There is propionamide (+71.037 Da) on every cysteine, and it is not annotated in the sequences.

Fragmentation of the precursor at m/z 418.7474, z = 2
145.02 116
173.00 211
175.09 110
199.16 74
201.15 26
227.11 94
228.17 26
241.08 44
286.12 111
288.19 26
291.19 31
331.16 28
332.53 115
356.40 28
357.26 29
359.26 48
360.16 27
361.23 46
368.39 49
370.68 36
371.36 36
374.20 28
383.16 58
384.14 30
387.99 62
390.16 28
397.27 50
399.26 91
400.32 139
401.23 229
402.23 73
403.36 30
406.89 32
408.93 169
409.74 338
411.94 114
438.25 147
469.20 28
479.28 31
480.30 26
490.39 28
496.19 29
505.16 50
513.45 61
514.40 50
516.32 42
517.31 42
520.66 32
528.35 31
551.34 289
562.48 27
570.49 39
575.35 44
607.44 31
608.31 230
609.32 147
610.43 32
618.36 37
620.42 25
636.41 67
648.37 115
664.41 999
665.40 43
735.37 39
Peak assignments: {"a2": 145.02, "b2": 173.00, "b3": 286.12, "y3": 291.19, "b4": 399.26, "p-H2O^2": 409.74, "y4": 438.25, "b5-H2O": 528.35, "y5": 551.34, "y6": 664.41, "y6+i": 665.40, "y7": 735.37}
Suggested sequence: TALIFGSK
How sure: fairly high, 95%
Modifications: none | Elemental formula: C39H65N9O11 | Precursor error: -0.1 ppm | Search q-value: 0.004 | Neutral mass: 835.480 Da | Order not shown by the fragments: G6-K8

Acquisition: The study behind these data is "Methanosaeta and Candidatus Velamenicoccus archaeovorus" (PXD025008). Recorded for this sample: run type: fraction series; organism: Methanosaeta and Candidatus Velamenicoccus archaeovorus (enrichment culture); material: cells; medium: methanogenic medium with limonene as carbon source; extract: 10 000 S pellet (10kS cells); fraction: gel slice 02. The sample was digested using trypsin. Spectra were acquired by CID fragmentation; the instrument was LTQ Orbitrap Velos. MS2 resolution: low (0.5 m/z tolerance).